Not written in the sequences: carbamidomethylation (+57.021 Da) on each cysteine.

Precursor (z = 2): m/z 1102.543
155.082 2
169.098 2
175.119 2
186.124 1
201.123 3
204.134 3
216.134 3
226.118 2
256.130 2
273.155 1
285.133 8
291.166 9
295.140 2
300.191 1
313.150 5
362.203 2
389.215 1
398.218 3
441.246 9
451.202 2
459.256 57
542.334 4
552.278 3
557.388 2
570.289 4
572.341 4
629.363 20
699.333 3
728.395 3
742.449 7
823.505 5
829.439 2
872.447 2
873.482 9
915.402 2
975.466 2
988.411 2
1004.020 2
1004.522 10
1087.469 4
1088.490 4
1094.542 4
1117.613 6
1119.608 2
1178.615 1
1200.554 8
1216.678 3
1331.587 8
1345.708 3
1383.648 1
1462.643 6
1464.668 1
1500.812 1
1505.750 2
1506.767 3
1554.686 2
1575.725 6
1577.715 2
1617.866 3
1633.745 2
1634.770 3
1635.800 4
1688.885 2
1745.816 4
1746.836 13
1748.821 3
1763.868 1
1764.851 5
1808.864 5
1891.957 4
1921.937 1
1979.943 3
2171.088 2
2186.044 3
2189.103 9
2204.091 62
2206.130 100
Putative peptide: GPASKEECEVIMMIGLPASGK [high, 99%]
Mods: only the fixed ones
Molecular formula: C93H158N24O31S3
Calculated mass: 2203.0687 Da
Explained intensity: 46%
Measured neutral mass: 2203.071 Da
Stretches of unproven order: G1-P2, G20-K21
Marked peaks:
ion	m/z
y2	204.13
y3	291.17
y4	362.20
y5	459.26
y6	572.34
y7	629.36
y8	742.45
y9	873.48
y10	1004.52
y11	1117.61
y12	1216.68
y13	1345.71
y14	1505.75
y15	1634.77
y16	1763.87
y17	1891.96
b2	155.08
b3	226.12
b4	313.15
b5	441.25
b6	570.29
b7	699.33
b9	988.41
b10	1087.47
b11	1200.55
b12	1331.59
b13	1462.64
b14	1575.73
b16	1745.82
y2-18	186.12
y3-18	273.16
y16-17	1746.84
b4-18	295.14
b6-18	552.28
int(PA)	169.10
int(SK)	216.13
int(PAS)	256.13

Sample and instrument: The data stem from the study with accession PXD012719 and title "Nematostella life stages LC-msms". The sample originates from Nematostella vectensis. Cleavage enzyme: trypsin. Instrument | Q Exactive. Fragments with a clear isotope pattern were recalculated as singly charged ions.